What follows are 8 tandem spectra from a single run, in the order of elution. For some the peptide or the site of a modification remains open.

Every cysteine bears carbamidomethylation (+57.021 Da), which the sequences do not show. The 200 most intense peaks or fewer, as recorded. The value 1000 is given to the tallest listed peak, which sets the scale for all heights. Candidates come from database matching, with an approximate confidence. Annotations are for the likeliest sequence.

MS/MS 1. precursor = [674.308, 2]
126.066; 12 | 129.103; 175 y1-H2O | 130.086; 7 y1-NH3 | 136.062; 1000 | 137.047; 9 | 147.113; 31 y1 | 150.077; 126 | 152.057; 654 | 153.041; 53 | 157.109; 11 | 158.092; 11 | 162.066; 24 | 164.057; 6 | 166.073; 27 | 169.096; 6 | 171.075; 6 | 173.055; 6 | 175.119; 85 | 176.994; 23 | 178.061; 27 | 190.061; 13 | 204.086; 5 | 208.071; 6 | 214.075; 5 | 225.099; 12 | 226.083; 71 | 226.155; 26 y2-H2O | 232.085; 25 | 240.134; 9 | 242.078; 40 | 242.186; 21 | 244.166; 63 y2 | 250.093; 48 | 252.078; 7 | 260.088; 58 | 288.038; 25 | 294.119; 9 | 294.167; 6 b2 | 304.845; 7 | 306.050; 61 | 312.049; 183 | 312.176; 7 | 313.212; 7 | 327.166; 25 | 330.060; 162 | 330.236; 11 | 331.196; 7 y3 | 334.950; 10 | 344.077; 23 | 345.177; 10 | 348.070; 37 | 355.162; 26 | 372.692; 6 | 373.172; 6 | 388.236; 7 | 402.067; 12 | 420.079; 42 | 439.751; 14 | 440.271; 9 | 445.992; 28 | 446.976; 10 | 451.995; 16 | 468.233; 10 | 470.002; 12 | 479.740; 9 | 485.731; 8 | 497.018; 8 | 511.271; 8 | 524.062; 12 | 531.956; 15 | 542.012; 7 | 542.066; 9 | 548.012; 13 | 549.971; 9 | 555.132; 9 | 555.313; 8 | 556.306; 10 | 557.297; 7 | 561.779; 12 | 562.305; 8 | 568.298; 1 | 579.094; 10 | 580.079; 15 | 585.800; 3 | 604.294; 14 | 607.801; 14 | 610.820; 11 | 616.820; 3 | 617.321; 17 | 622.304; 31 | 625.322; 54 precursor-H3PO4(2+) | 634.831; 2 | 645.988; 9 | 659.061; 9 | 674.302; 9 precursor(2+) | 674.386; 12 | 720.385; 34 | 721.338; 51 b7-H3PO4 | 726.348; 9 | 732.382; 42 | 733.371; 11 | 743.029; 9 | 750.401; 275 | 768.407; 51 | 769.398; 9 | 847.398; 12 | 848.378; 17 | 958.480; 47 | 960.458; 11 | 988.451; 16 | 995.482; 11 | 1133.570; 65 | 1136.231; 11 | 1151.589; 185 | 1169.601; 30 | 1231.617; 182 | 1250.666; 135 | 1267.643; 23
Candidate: RHSS(+79.97)PSSPTSPK (30%); or RHSSPSS(+79.97)PTSPK (20%); or RHS(+79.97)SPSSPTSPK (15%); or RHSSPSSPTS(+79.97)PK (15%)
Localization is not certain.

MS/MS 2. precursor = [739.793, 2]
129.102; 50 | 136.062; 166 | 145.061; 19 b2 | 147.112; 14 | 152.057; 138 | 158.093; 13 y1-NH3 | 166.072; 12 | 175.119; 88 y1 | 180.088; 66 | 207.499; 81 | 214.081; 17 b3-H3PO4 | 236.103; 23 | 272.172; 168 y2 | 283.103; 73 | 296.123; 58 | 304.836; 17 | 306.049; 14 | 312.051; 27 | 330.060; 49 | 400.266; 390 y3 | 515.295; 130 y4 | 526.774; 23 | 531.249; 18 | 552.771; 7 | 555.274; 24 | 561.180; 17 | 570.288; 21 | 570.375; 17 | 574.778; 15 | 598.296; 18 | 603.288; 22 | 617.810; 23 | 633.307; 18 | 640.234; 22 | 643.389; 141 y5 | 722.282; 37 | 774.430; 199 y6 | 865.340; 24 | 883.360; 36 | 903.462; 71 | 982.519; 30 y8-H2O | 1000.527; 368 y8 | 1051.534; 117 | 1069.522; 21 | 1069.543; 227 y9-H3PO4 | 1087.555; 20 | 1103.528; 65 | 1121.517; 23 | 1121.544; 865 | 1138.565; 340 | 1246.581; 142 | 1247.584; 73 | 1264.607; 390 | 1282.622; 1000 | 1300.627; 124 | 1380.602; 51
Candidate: SGS(+79.97)S(+79.97)PEMKDKPR (85%); or S(+79.97)GSS(+79.97)PEMKDKPR (15%)
Localization is not certain.

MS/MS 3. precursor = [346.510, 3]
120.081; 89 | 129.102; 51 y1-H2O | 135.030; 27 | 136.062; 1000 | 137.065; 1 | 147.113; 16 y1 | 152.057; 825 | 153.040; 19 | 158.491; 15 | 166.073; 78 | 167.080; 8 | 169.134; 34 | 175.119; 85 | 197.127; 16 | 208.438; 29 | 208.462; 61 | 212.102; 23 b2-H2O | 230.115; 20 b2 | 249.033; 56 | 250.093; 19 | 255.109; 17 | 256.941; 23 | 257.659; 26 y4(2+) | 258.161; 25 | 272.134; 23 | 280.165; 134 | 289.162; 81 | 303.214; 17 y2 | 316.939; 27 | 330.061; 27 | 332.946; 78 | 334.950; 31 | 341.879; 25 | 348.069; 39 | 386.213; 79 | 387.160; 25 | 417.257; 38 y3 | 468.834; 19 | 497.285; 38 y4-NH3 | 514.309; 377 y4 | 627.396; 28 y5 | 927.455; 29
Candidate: TQT(+79.97)LPNRK (75%); or T(+79.97)QTLPNRK (25%)
Localization is not certain.

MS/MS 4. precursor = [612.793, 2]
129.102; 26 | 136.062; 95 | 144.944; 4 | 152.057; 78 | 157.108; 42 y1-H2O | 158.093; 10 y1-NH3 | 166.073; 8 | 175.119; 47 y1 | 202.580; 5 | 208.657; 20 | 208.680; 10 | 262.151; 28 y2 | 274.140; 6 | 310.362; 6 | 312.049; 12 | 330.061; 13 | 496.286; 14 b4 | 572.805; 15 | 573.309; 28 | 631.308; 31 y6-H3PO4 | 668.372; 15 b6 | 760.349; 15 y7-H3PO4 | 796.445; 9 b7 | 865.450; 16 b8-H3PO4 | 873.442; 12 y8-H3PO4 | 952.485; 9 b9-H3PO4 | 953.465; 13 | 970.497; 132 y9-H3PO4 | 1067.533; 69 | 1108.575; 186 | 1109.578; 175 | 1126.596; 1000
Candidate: RPLEATQS(+79.97)SR (95%)

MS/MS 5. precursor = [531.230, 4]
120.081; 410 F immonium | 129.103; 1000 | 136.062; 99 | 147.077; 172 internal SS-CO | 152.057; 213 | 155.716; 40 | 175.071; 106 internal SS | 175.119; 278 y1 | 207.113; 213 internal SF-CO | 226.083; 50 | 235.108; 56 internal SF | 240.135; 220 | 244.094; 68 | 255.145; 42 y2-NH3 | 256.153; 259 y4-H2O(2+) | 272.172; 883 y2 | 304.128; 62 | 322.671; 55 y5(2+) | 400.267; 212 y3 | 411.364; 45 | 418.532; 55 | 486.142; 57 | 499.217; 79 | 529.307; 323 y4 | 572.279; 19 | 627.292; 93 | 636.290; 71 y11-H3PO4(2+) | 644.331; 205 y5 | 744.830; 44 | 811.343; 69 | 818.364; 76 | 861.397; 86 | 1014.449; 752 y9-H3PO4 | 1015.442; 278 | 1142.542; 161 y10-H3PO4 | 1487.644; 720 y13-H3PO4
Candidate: KSSSFSEEKGES(+79.97)DDEKPR (95%)

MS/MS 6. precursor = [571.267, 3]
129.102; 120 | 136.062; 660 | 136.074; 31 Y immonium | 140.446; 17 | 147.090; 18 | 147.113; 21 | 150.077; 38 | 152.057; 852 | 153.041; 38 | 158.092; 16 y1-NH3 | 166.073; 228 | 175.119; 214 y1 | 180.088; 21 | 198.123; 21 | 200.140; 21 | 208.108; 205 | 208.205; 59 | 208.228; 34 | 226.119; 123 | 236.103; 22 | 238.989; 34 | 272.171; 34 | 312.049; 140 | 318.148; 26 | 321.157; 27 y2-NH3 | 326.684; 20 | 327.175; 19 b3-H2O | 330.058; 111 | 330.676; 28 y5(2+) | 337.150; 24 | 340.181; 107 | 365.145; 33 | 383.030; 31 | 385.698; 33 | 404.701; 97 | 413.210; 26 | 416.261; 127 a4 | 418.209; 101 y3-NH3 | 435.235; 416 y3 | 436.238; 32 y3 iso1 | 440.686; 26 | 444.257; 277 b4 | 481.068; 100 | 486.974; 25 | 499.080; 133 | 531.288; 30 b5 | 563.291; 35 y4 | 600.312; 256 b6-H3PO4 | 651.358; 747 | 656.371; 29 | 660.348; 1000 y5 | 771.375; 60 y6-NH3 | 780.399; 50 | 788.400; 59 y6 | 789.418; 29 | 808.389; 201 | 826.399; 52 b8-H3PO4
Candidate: RTSVSS(+79.97)PEQPQPYR (98%)

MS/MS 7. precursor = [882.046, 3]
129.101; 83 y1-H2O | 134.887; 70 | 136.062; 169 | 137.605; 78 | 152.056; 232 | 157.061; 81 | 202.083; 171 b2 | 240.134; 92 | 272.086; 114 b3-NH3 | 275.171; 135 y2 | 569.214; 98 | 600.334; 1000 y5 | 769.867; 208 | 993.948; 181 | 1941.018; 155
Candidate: SNSSDAPGEESSS(+79.97)ETEKEIPVEQK (10%); or SNSSDAPGEES(+79.97)SSETEKEIPVEQK (10%); or SNSSDAPGEESS(+79.97)SETEKEIPVEQK (10%); or SNSS(+79.97)DAPGEESSSETEKEIPVEQK (10%)
Localization is not certain.

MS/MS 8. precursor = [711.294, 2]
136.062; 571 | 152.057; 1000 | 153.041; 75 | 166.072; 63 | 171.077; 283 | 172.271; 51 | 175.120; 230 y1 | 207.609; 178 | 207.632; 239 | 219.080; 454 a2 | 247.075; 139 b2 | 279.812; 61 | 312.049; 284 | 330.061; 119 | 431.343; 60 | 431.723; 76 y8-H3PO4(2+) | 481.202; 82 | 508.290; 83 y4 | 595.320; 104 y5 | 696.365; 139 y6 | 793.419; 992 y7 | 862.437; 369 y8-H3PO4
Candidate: DMSQS(+79.97)PTSSFVR (99%)

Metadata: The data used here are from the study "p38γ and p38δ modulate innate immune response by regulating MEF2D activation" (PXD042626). Biological source: Mus musculus. Digestion enzyme: trypsin. The experiment used Q Exactive HF as its mass spectrometer.